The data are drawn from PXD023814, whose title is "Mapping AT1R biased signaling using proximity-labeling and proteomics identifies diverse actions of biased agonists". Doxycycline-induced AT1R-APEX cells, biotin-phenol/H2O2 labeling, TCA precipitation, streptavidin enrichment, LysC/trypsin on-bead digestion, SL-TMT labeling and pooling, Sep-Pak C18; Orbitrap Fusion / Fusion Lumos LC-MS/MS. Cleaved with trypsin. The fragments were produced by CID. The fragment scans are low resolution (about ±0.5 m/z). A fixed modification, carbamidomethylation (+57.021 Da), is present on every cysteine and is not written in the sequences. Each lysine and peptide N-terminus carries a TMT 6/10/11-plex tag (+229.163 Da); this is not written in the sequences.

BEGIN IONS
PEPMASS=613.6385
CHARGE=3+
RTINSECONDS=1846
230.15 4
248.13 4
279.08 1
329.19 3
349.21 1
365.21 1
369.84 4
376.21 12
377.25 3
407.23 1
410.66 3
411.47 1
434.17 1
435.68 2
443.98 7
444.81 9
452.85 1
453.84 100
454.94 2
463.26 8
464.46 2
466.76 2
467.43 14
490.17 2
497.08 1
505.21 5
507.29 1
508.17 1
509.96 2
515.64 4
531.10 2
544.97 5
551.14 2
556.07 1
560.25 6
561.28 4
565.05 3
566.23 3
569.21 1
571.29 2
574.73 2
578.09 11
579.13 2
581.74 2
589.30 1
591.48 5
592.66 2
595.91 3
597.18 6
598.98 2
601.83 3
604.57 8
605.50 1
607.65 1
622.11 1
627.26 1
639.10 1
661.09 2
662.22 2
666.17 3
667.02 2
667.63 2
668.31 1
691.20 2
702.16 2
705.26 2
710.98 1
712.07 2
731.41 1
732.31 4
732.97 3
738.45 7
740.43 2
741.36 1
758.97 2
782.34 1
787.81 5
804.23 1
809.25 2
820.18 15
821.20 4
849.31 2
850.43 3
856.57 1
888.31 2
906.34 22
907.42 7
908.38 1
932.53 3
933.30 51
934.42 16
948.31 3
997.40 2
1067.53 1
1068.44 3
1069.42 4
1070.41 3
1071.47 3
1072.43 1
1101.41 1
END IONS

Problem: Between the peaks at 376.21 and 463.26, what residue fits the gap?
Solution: Gap 87.05: serine (S), residue mass 87.03.

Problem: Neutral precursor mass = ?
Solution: The m/z less the proton mass (1.00728), all multiplied by 3, is 1837.894 Da.

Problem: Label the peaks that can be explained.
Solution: 376.21 = y1 | 463.26 = y2 | 578.09 = y3 | 809.25 = y5 | 906.34 = y6 | 453.84 = y6++ | 705.26 = b4 | 820.18 = b5 | 933.30 = b6 | 467.43 = b6++ | 515.64 = b7++ | 732.31 = b11++ | 560.25 = y3-H2O | 444.81 = y6-H2O++ | 377.25 = y1 isotope | 464.46 = y2 isotope | 579.13 = y3 isotope | 821.20 = b5 isotope | 907.42 = y6 isotope | 934.42 = b6 isotope

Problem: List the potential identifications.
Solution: {"SDLCDIPACDSK": "99%"}

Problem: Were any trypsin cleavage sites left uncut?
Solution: None.

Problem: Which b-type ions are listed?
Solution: b4, b5, b6, b7 and b11.